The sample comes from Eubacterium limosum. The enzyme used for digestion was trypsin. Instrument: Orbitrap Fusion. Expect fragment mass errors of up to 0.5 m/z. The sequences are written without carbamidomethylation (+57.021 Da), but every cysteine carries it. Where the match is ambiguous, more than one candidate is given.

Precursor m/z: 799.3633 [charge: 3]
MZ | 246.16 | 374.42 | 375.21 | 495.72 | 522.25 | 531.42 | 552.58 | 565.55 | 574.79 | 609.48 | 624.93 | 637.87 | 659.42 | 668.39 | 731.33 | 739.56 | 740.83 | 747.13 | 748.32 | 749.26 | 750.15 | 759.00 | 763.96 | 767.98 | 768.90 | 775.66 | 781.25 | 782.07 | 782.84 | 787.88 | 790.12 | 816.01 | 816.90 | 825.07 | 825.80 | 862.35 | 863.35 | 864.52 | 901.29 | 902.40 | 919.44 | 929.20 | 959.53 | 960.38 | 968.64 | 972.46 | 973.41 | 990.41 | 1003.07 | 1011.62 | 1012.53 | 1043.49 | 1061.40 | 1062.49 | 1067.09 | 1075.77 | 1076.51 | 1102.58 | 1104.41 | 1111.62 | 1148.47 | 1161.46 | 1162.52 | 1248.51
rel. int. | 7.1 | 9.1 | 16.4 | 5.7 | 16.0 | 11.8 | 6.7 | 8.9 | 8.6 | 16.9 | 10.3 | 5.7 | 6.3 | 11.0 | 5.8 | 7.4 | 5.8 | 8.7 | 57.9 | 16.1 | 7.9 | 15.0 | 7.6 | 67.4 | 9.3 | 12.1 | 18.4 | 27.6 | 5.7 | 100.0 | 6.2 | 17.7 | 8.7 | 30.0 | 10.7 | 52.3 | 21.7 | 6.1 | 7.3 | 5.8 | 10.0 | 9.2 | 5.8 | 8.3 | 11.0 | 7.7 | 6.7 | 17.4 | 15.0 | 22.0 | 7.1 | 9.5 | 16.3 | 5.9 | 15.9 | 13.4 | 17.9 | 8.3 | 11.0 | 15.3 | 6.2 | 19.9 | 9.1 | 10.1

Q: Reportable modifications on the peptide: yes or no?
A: No, none to report.

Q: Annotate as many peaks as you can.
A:
  246.16 y2+
  375.21 y3+
  522.25 y4+
  748.32 y6+
  862.35 y7+
  1104.41 y9+
  1161.46 y10+
  1248.51 y11+
  624.93 y11++
  668.39 y12++
  739.56 y14++
  825.80 y16++
  968.64 y20++
  919.44 b11+
  1061.40 b13+
  531.42 b13++
  1148.47 b14+
  574.79 b14++
  767.98 b18++
  825.07 b19++
  1011.62 b22++
  1111.62 b24++
  731.33 y6-NH3+
  659.42 y12-H2O++
  959.53 y20-H2O++
  901.29 b11-H2O+
  609.48 b15-H2O++
  637.87 b16-H2O++
  759.00 b18-H2O++
  816.01 b19-H2O++
  1067.09 b23-H2O++
  1102.58 b24-H2O++
  990.41 y8+ or b12+
  749.26 y6+ 13C
  863.35 y7+ 13C
  1062.49 b13+ 13C
  1162.52 y10+ 13C

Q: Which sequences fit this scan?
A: QSSASGTGATAAASSGNQNPEFEAR
Estimated probability: 0.99

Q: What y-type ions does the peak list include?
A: y2, y3, y4, y6, y7, y9, y10, y11, y12, y14, y16 and y20.

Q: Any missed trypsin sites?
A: No missed cleavages.

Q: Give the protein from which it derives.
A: HlyD family efflux transporter periplasmic adaptor subunit (PTZ04_01760, A0ABT5UJ98), residues 182 to 206; number of other genes with the same peptide: 1.

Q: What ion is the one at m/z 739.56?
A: The m/z 739.56 peak is y14++, meaning the last 14 residues (AASSGNQNPEFEAR), charge 2+.